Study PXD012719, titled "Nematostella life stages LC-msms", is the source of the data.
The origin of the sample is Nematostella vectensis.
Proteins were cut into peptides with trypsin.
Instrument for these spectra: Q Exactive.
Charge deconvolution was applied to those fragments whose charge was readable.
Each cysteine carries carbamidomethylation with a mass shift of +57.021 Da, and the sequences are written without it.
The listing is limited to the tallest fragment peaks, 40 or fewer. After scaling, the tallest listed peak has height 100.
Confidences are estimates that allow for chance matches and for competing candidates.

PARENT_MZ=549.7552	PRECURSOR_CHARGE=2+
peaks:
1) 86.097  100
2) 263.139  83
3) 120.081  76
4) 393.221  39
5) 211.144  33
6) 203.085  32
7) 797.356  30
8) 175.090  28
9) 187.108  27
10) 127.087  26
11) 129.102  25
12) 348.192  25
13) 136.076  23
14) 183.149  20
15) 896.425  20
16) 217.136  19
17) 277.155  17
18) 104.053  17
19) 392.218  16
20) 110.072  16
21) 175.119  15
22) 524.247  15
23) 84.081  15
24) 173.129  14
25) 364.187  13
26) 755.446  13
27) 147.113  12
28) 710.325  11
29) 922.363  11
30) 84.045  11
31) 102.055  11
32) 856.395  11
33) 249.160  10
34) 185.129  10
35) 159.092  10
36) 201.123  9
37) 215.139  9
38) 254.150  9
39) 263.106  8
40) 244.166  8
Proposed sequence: AMVSWGYER
P(correct): 99%
Mods: none
Precursor mass error: -0.5 ppm
Backbone bonds with an ion: 5 of 8
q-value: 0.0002
Protein's organism: Nematostella vectensis
Neutral mass: 1097.496 Da
Order not fixed by the main ion series: A1-M2, G6-E8
Assigned peaks: 203.085 [b2], 797.356 [y6], 175.090 [a2], 136.076 [imm. Y], 896.425 [y7], 104.053 [imm. M], 175.119 [y1], 524.247 [y4], 710.325 [y5], 84.045 [imm. E-H2O], 102.055 [imm. E], 159.092 [imm. W]